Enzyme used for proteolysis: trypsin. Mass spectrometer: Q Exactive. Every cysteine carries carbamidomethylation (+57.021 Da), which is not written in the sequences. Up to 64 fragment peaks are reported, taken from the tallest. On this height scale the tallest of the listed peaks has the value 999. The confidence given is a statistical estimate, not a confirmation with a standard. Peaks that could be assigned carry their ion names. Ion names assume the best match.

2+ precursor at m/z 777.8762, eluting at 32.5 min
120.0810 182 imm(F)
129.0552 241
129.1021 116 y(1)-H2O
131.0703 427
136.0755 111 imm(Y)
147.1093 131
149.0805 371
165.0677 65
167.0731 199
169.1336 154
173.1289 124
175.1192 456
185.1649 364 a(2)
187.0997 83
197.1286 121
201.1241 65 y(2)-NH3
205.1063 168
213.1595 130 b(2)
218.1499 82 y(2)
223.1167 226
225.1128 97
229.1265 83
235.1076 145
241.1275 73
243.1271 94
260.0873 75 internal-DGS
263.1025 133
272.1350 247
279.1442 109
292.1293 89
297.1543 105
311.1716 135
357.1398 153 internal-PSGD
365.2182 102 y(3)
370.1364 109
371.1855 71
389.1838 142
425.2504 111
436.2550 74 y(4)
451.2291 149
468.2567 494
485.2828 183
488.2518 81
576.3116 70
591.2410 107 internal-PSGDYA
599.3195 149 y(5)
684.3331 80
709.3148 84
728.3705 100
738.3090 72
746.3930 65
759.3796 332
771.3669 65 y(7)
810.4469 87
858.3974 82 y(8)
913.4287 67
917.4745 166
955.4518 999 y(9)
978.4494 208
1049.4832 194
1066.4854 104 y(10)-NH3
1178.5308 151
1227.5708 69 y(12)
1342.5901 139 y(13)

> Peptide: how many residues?
15 amino acid residues.

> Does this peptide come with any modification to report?
Negative.

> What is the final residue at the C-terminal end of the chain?
Lysine (K).

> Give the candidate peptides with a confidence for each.
IVDGSQPSGDYAFAK
Assignment confidence: firm, 99%
Probably co-isolated: DFIEAGSEEGSGVTR, charge 2, m/z 777.36; its peaks: 175.1192 = y(1), 263.1025 = b(2), 576.3116 = y(6), 978.4494 = y(10), 1049.4832 = y(11), 1178.5308 = y(12)